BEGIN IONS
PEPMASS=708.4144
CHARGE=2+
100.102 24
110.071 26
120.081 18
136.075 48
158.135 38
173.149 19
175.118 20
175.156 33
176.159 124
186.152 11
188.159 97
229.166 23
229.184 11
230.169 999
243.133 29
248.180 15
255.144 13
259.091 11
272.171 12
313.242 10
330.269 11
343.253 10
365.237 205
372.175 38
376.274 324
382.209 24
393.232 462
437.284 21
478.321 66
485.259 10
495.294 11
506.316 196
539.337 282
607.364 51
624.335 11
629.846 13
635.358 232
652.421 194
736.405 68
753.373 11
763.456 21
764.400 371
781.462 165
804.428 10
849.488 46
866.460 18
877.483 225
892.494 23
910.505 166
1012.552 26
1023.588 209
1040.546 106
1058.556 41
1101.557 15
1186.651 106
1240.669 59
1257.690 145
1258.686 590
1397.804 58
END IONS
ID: [+229.1629]-YLEEIYK[+229.1629]
Est. probability: 50%
Also possible: [+229.1629]-YLEELYK[+229.1629] 50%
Precursor neutral mass: 1414.814 Da
Peak identities (first sequence): 136.075 (immonium Y) | 230.169 (cleaved tag) | 243.133 (internal LE) | 259.091 (internal EE) | 365.237 (a1) | 372.175 (internal LEE) | 376.274 (y1) | 393.232 (b1) | 478.321 (a2) | 485.259 (internal LEEI) | 506.316 (b2) | 539.337 (y2) | 607.364 (a3) | 635.358 (b3) | 652.421 (y3) | 736.405 (a4) | 763.456 (y4-H2O) | 764.400 (b4) | 781.462 (y4) | 849.488 (a5) | 877.483 (b5) | 892.494 (y5-H2O) | 910.505 (y5) | 1012.552 (a6) | 1023.588 (y6) | 1040.546 (b6)

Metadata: Source organism: Nematostella vectensis. Experimental condition: material: decellularized mesoglea (extracellular matrix). The proteins underwent trypsin digestion. Acquired on Q Exactive.